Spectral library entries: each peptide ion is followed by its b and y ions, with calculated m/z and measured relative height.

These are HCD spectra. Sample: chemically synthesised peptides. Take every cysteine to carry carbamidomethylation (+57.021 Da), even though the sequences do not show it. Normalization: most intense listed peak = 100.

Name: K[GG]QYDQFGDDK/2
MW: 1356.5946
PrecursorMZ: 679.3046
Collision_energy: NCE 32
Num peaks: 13
147.113 19 y1
262.140 39 y2
371.204 18 b2
377.167 10 y3
434.188 38 y4
534.267 14 b3
581.257 31 y5
649.294 6 b4
709.315 18 y6
777.353 5 b5
824.342 37 y7
987.405 100 y8
1115.464 20 y9

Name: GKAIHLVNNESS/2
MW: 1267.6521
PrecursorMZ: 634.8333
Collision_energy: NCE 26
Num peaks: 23
106.050 4 y1
186.124 10 b2
193.082 24 y2
257.161 4 b3
322.124 4 y3
370.245 14 b4
417.253 2 b8++
436.167 4 y4
474.275 19 b9++
507.304 20 b5
538.796 100 b10++
550.210 10 y5
582.312 84 b11++
620.388 24 b6
649.279 7 y6
719.456 35 b7
762.363 5 y7
833.499 12 b8
899.422 13 y8
947.542 10 b9
1012.506 2 y9
1076.585 22 b10
1083.543 6 y10

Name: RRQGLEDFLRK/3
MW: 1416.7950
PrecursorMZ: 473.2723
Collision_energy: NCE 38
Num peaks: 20
147.113 10 y1
157.108 6 b2++
221.138 2 b3++
249.648 4 b4++
282.187 4 y4++
303.214 3 y2
306.190 3 b5++
313.210 4 b2
370.712 10 b6++
416.298 7 y3
428.225 100 b7++
501.759 21 b8++
558.301 11 b9++
563.366 19 y4
631.354 1 y10++
636.352 1 b10++
678.393 16 y5
807.436 10 y6
920.520 1 y7
977.541 2 y8